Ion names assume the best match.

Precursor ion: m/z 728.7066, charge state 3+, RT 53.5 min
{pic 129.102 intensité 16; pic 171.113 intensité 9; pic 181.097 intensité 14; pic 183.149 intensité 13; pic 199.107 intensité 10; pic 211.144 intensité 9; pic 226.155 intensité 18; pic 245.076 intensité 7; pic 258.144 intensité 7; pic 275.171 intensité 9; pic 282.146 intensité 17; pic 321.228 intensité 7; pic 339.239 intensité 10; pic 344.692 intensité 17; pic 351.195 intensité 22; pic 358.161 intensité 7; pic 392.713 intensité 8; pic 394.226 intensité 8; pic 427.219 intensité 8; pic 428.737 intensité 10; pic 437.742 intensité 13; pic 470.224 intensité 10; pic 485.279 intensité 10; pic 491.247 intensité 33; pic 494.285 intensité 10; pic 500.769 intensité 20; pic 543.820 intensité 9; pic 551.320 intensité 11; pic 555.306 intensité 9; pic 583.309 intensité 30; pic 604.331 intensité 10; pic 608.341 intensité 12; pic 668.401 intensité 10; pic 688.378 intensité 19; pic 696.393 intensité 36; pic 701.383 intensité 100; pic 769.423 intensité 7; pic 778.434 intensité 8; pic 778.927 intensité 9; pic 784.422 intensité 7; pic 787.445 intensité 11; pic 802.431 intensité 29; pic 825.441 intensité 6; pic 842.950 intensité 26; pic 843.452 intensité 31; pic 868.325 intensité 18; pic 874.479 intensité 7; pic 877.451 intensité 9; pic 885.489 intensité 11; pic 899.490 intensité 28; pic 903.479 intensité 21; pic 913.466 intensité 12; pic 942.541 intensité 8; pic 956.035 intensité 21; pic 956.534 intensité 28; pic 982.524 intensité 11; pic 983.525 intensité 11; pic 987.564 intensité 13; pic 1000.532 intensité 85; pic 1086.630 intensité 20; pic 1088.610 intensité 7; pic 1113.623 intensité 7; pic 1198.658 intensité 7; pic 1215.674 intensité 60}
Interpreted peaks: no assignments
First choice: unknown
Precursor neutral mass: 2183.098 Da

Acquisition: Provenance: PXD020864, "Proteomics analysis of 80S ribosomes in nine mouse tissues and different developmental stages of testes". The material is from Mus musculus. Recorded for this sample: material: kidney; time: adult; extract: 80S ribosome (monosome) proteins. The proteins had been digested by trypsin. Fragmentation by HCD; spectra measured on Orbitrap Fusion Lumos.